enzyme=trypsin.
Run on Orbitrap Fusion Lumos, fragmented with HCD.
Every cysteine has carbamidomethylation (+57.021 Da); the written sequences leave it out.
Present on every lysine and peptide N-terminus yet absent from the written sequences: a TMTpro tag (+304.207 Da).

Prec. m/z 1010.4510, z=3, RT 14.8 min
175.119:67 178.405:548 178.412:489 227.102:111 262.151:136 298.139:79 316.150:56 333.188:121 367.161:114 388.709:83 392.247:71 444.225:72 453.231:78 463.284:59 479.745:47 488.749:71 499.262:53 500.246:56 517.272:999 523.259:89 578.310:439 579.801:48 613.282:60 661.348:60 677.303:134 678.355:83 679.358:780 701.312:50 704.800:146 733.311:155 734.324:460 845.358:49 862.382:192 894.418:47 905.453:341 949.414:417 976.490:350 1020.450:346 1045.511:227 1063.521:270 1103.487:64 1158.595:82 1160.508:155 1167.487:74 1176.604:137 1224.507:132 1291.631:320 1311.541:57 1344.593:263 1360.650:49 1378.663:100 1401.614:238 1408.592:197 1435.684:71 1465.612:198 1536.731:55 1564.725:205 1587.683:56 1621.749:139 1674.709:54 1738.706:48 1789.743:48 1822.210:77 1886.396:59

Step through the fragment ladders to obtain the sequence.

Precursor (3+) at m/z 1010.4510: neutral mass 3028.331 Da.

The y series goes from the C-terminus, and its starting value is water plus a proton (19.018):
y1 175.119: +156.101 = R
y2 262.151: +87.032 = S
y3 333.188: +71.037 = A
y5 517.272: +184.084 = a gap that may be P + S (this step gives no order)
y6 677.303: +160.031 = C(+57.02)
y7 734.324: +57.021 = G
y8 862.382: +128.058 = Q
y9 949.414: +87.032 = S
y10 1020.450: +71.036 = A
y11 1167.487: +147.037 = M(+15.99)
y12 1224.507: +57.020 = G
y13 1311.541: +87.034 = S
y14 1408.592: +97.051 = P
y15 1465.612: +57.020 = G
y(n) 1738.706: +273.094 = a gap that may be S + W (this step gives no order)
From the end of the y ladder to the whole peptide (MH+): 1290.63 = residues left unassigned

From a start of one proton (1.007), the b ions read from the N-terminal end:
b1 392.247: +391.240 = S with the terminal +304.21
b2 463.284: +71.037 = A
b3 578.310: +115.026 = D
b4 679.358: +101.048 = T
b6 905.453: +226.095 = a gap that may be E + P (this step gives no order)
b7 976.490: +71.037 = A
b8 1063.521: +87.031 = S
b9 1176.604: +113.083 = L/I
b10 1291.631: +115.027 = D
b11 1378.663: +87.032 = S
b12 1435.684: +57.021 = G
b13 1564.725: +129.041 = E
b14 1621.749: +57.024 = G

Result: SADT[gap 226.095]ASLDSGEGPSGM(+15.99)ASQGC[gap 184.084]ASR, incomplete where a mass is shown. Any L could be I.

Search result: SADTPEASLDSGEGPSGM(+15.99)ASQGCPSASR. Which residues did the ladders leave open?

The gap of 226.095 is PE, calculated 226.095.
The gap of 184.084 is PS, calculated 184.085.
Calculated mass 3028.331 Da; observed 3028.331 Da.

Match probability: 0.99
Explained peaks: y5 at 517.272; b4 at 679.358; y7 at 734.324; b3 at 578.310; y9 at 949.414; b7 at 976.490; y10 at 1020.450; b6 at 905.453; b10 at 1291.631; b8 at 1063.521; y14-CH4SO at 1344.593; y15-CH4SO at 1401.614; b8-H2O at 1045.511; b13 at 1564.725; y15 at 1465.612; y14 at 1408.592; y8 at 862.382; y15++ at 733.311; y12-CH4SO at 1160.508; y14++ at 704.800; b14 at 1621.749; b9 at 1176.604; y2 at 262.151; y6 at 677.303; y12 at 1224.507; y3 at 333.188; internal PE at 227.102; b11 at 1378.663; b9-H2O at 1158.595; internal PEA at 298.139; y11 at 1167.487; b1 at 392.247; b12 at 1435.684; y1 at 175.119; y11-CH4SO at 1103.487; internal PEASLD at 613.282; b4-H2O at 661.348; b2 at 463.284; y13 at 1311.541; y17-CH4SO at 1587.683; internal SLD at 316.150; y5-NH3 at 500.246; a13 at 1536.731; y18-CH4SO at 1674.709; y5-H2O at 499.262; y15-CH4SO++ at 701.312; y8-NH3 at 845.358; b11-H2O at 1360.650; y18 at 1738.706; y19-CH4SO at 1789.743